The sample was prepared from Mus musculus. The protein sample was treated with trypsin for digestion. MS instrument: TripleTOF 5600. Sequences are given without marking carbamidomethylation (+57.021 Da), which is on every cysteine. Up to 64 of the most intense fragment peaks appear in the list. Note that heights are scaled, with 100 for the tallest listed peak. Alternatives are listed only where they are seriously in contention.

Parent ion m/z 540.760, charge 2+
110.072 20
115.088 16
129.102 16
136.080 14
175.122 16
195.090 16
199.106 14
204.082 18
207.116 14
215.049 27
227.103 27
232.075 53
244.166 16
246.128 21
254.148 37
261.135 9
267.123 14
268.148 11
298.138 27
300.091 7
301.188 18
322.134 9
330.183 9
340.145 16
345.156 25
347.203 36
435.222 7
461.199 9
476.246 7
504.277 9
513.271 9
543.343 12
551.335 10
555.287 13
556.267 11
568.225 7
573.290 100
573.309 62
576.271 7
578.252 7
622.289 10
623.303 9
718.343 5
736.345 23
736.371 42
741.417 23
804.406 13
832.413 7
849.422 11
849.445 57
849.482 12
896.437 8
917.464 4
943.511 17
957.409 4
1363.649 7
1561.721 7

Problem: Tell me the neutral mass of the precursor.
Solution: Evaluating 2 × (m/z − 1.00728) gives 1079.505 Da.

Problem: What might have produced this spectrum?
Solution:
1) ACLYPEATR (almost certain, 99%)

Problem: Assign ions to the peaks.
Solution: 175.122 = y1, 347.203 = y3, 476.246 = y4, 573.290 = y5, 736.371 = y6, 849.445 = y7, 232.075 = b2, 345.156 = b3, 330.183 = y3-NH3, 555.287 = y5-H2O, 556.267 = y5-NH3, 718.343 = y6-H2O, 832.413 = y7-NH3, 204.082 = a2, 298.138 = internal-PEA

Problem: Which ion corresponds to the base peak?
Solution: At m/z 573.290 the ion is y5, which denotes the last 5 residues (PEATR), charge 1+.

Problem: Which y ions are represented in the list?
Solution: y1, y3, y4, y5, y6 and y7.

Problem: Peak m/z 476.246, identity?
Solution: The ion observed at m/z 476.246 is y4. It represents the last 4 residues (EATR), charge 1+.

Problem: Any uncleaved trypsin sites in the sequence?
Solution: None present.